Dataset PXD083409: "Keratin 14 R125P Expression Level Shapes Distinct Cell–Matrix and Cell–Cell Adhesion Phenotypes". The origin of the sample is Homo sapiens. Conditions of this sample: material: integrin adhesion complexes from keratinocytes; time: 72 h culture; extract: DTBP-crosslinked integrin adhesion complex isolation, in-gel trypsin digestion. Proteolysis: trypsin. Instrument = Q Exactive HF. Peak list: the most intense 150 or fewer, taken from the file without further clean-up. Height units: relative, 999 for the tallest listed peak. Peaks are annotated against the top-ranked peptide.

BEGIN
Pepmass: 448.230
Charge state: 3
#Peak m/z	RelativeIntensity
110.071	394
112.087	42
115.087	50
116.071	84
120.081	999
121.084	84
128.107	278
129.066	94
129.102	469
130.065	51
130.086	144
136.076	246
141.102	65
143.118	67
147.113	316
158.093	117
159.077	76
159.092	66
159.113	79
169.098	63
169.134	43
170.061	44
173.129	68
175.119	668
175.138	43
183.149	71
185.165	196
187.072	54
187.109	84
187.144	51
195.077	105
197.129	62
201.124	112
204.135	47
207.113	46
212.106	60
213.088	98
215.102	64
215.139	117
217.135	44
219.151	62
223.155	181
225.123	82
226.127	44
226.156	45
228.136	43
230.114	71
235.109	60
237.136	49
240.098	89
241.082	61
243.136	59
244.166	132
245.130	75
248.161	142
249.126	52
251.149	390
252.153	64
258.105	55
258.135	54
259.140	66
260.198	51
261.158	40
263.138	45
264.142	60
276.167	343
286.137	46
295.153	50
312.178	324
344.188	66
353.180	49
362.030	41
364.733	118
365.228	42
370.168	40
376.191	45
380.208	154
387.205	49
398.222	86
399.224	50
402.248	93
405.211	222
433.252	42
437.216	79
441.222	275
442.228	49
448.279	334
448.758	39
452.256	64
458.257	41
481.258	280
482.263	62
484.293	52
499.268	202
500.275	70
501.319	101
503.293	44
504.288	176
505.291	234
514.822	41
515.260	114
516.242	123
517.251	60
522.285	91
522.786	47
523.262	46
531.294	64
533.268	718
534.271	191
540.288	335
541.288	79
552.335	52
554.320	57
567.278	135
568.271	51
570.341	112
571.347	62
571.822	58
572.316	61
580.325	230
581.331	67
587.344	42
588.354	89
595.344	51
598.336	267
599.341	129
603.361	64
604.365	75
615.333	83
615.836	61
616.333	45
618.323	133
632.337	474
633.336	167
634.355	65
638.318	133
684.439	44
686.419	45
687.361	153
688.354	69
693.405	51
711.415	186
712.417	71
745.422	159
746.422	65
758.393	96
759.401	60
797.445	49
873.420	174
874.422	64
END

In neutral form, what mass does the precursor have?
The m/z less the proton mass (1.00728), all multiplied by 3, is 1341.668 Da.

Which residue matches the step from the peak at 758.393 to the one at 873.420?
The gap equals 115.027 and corresponds to aspartate (D), which has a residue mass of 115.027.

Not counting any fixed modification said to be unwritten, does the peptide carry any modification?
Negative.

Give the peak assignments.
110.071 -> immonium H; 112.087 -> immonium R-NH3; 120.081 -> immonium F; 121.084 -> immonium F isotope; 158.093 -> y1-NH3; 175.119 -> y1; 212.106 -> y3-H2O++; 230.114 -> a2; 240.098 -> b2-H2O; 241.082 -> b2-NH3; 258.105 -> b2; 295.153 -> y2-NH3; 312.178 -> y2; 344.188 -> y5++; 353.180 -> b3-H2O; 399.224 -> LVDA internal; 437.216 -> y7++; 441.222 -> y3; 442.228 -> y3 isotope; 452.256 -> b4-H2O; 522.285 -> y4-H2O; 523.262 -> y4-NH3; 540.288 -> y4; 541.288 -> y4 isotope; 567.278 -> b5-H2O; 568.271 -> b5-NH3; 638.318 -> b6-H2O; 687.361 -> y5; 758.393 -> y6; 759.401 -> y6 isotope; 873.420 -> y7; 874.422 -> y7 isotope

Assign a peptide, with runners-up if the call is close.
1. QELVDAFVEHR [99%]

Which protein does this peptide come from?
Clustered mitochondria protein homolog (CLUH, O75153), residues 606 to 616.

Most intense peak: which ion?
The peak at m/z 120.081 is immonium F: the immonium ion of phenylalanine.

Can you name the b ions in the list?
b2.